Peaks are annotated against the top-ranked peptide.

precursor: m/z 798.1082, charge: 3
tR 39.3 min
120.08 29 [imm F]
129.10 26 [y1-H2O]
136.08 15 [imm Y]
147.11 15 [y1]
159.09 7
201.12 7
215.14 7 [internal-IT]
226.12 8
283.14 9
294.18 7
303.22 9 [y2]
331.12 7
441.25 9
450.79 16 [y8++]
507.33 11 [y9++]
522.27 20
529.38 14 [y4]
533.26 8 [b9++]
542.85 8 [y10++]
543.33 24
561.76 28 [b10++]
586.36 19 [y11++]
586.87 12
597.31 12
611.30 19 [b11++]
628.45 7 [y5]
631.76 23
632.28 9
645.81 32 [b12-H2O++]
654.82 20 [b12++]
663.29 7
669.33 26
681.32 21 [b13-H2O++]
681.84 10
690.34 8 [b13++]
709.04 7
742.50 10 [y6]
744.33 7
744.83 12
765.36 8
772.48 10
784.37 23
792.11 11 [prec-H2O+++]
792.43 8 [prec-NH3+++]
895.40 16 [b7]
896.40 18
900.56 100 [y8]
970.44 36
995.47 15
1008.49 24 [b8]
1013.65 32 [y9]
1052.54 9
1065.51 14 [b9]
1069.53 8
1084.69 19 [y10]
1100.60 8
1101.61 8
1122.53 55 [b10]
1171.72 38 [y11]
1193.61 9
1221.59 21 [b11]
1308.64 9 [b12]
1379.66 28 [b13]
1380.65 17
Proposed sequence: SEYRPDFLGGVSAITGNVLLRK
Probability: 99%
Mods: none; Elemental formula: C107H174N30O32; Error: +4.9 ppm; Share of listed intensity explained: 64%; Cleavages seen: 13 of 21; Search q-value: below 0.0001; Species: Cellulophaga lytica; Neutral mass: 2391.303 Da
Likely co-fragmented peptide: NSPHTLDMVTNDVWDFPYSR, 3+, precursor 798.70. Ions: y4 522.27, y5 669.33, b7 765.36, y6 784.37, b8 896.40, y7 970.44, b9 995.47

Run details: The study covers Cellulophaga lytica and Pseudosulfitobacter pseudonitzschiae. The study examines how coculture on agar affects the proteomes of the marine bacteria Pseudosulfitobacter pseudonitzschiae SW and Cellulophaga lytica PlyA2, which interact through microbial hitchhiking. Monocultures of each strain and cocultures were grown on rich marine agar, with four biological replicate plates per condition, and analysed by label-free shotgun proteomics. Recorded for this sample: material: cells from agar colonies; medium: RMAR agar (1.2% agar). Proteins were digested with trypsin. Precursors were fragmented using HCD; instrument: Orbitrap Exploris 480.